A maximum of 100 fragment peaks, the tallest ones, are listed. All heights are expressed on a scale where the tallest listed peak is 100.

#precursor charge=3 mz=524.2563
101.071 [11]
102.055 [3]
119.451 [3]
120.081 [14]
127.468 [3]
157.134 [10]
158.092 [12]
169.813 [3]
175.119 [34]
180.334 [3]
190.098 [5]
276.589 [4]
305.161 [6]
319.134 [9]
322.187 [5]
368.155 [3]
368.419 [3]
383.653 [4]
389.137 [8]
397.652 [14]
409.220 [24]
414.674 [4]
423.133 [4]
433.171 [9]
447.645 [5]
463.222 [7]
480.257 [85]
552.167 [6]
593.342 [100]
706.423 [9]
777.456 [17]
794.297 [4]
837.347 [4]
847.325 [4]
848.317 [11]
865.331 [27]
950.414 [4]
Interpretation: QGAEQIEAILASFR with a calcium ion in place of two protons (+37.947 Da); the site is not settled (probable, 90%)
Precursor neutral mass: 1569.747 Da
Peak identities: a1 = 101.071, E immonium = 102.055, F immonium = 120.081, a2 = 158.092, y1 = 175.119, y2-NH3 = 305.161, y2 = 322.187, y3 = 409.220, y4-NH3 = 463.222, y4 = 480.257, b5 = 552.167, y5 = 593.342, y6 = 706.423, y7 = 777.456, b7 = 794.297, b8-H2O = 847.325, b8-NH3 = 848.317, b8 = 865.331

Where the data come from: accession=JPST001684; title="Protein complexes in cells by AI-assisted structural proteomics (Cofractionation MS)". Source species: Bacillus subtilis subsp. subtilis str. 168. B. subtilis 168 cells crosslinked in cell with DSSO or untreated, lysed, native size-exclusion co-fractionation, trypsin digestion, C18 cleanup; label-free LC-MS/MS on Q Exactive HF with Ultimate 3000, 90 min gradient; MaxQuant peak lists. The sample: strain: 168. The proteins underwent trypsin digestion.